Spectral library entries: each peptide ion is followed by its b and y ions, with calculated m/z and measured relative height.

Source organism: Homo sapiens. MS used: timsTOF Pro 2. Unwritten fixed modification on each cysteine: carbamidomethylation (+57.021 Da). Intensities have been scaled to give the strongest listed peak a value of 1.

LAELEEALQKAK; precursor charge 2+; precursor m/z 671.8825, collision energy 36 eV
314.171;0.682 [b3+]
427.255;0.536 [b4+]
474.303;0.618 [y4+]
556.298;0.636 [b5+]
587.388;0.518 [y5+]
658.425;1.000 [y6+]
685.340;0.364 [b6+]
756.377;0.573 [b7+]
787.467;0.491 [y7+]
869.461;0.273 [b8+]
916.510;0.818 [y8+]
997.520;0.773 [b9+]
1029.594;0.273 [y9+]
1125.615;0.273 [b10+]
1158.636;0.373 [y10+]
1229.674;0.609 [y11+]

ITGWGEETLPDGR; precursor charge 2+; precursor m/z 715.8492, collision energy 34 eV
232.140;0.170 [y2+]
347.167;0.103 [y3+]
444.220;1.000 [y4+]
458.240;0.159 [b4+]
515.261;0.208 [b5+]
557.304;0.162 [y5+]
644.304;0.095 [b6+]
658.352;0.251 [y6+]
773.346;0.241 [b7+]
787.394;0.173 [y7+]
874.394;0.173 [b8+]
916.437;0.389 [y8+]
973.458;0.327 [y9+]
987.478;0.195 [b9+]
1084.531;0.105 [b10+]
1159.538;0.141 [y10+]
1199.558;0.097 [b11+]
1216.559;0.219 [y11+]
1256.579;0.030 [b12+]
1317.607;0.146 [y12+]

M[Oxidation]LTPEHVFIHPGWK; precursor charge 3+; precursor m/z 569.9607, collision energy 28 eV
261.127;0.255 [b2+]
362.174;0.550 [b3+]
390.214;0.305 [y3+]
412.702;0.360 [b7++]
487.266;0.480 [y4+]
492.277;0.365 [y8++]
542.778;0.110 [b9++]
560.806;1.000 [y9++]
588.270;0.230 [b5+]
611.308;0.235 [b10++]
624.325;0.360 [y5+]
625.327;0.255 [y10++]
673.854;0.640 [y11++]
688.345;0.190 [b12++]
724.378;0.795 [y12++]
725.329;0.145 [b6+]
737.409;0.365 [y6+]
780.920;0.460 [y13++]
824.397;0.050 [b7+]
884.478;0.325 [y7+]
971.466;0.140 [b8+]
983.546;0.175 [y8+]
1120.605;0.285 [y9+]
1249.648;0.105 [y10+]

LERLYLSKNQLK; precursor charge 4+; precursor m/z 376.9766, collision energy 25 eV
260.197;0.833 [y2+]
388.255;0.702 [y3+]
399.235;0.381 [b3+]
502.298;0.286 [y4+]
502.300;0.690 [b8++]
512.319;0.869 [b4+]
630.393;0.607 [y5+]
675.382;0.667 [b5+]
717.425;1.000 [y6+]
830.509;0.655 [y7+]

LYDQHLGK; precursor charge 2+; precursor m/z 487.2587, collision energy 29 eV
277.155;0.605 [b2+]
317.218;0.265 [y3+]
454.277;0.215 [y4+]
582.336;0.200 [y5+]
657.299;0.230 [b5+]
697.363;0.625 [y6+]
770.383;0.195 [b6+]
860.426;1.000 [y7+]

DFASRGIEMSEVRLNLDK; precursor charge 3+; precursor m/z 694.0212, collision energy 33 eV
334.140;0.658 [b3+]
429.264;0.874 [y7++]
438.714;0.583 [b8++]
602.821;1.000 [y10++]
747.378;0.367 [b7+]
853.420;0.797 [b15++]
857.520;0.696 [y7+]
876.421;0.620 [b8+]
909.962;0.722 [b16++]
967.475;0.658 [b17++]
986.563;0.468 [y8+]
1007.461;0.430 [b9+]
1223.536;0.139 [b11+]

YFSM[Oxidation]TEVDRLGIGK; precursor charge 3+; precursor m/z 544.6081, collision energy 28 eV
544.309;0.667 [y10++]
617.827;0.854 [y11++]
661.343;1.000 [y12++]
734.877;0.280 [y13++]
743.356;0.307 [b13++]
758.452;0.220 [y7+]
857.520;0.420 [y8+]
986.563;0.067 [y9+]
1087.611;0.567 [y10+]

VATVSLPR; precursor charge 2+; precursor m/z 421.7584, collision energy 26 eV
272.160;0.089 [b3+]
272.172;0.058 [y2+]
385.256;0.079 [y3+]
458.261;0.038 [b5+]
472.288;0.626 [y4+]
571.345;0.083 [b6+]
571.356;0.600 [y5+]
672.404;1.000 [y6+]
743.441;0.417 [y7+]

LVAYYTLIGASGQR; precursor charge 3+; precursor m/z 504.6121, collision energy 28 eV
447.231;0.701 [y4+]
518.268;0.831 [y5+]
575.290;1.000 [y6+]
688.374;0.662 [y7+]
711.371;0.636 [b6+]
801.458;0.325 [y8+]
902.505;0.688 [y9+]

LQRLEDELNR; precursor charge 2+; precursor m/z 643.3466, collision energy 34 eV
242.150;0.090 [b2+]
531.289;0.770 [y4+]
646.315;0.210 [y5+]
755.405;1.000 [b6+]
775.358;0.520 [y6+]
884.447;0.410 [b7+]
888.442;0.460 [y7+]
997.531;0.750 [b8+]
1111.574;0.090 [b9+]

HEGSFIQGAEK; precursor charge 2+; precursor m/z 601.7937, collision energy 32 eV
267.109;0.970 [b2+]
276.155;0.328 [y2+]
324.130;0.634 [b3+]
347.193;0.261 [y3+]
404.214;0.836 [y4+]
532.273;0.612 [y5+]
558.231;0.440 [b5+]
645.357;0.381 [y6+]
671.315;0.664 [b6+]
792.425;0.739 [y7+]
799.373;0.418 [b7+]
856.395;0.381 [b8+]
879.457;0.216 [y8+]
927.432;0.425 [b9+]
936.479;1.000 [y9+]
1056.474;0.507 [b10+]
1065.521;0.336 [y10+]